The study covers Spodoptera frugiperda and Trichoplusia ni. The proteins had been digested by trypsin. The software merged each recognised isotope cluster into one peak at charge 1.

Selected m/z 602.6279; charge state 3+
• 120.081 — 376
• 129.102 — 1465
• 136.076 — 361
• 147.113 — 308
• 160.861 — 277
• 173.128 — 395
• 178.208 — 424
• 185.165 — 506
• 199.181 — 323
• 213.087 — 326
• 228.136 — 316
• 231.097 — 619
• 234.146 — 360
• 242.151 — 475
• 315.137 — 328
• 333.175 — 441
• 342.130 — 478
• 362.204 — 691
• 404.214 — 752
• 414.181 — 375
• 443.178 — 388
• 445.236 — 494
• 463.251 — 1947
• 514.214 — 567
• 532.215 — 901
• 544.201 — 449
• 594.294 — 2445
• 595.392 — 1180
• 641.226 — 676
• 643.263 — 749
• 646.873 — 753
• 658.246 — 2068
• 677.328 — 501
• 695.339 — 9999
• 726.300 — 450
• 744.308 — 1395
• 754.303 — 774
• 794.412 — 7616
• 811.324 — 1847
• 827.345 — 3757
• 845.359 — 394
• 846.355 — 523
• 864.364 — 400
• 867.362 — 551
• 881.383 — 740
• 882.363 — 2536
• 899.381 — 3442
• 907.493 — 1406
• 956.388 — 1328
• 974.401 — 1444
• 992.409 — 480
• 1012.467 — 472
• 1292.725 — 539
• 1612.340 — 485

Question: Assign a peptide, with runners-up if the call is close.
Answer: QGNEDNLGAIVTMTQSK [99%]

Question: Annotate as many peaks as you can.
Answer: y1-H2O+ 129.102, y1+ 147.113, int. NL 228.136, y2+ 234.146, int. LGA 242.151, y3+ 362.204, y4-H2O+ 445.236, y4+ 463.251, b5+ 544.201, y5+ 594.294, b6-NH3+ 641.226, b6+ 658.246, y6-H2O+ 677.328, y6+ 695.339, b7-NH3+ 754.303, y7+ 794.412, b8-NH3+ 811.324, b9-H2O+ 881.383, b9-NH3+ 882.363, b9+ 899.381, y8+ 907.493, b10+ 1012.467

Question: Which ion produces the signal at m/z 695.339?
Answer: You are looking at y6+ at m/z 695.339, which corresponds to the last 6 residues (TMTQSK), charge 1+.

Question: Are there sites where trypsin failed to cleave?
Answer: None present.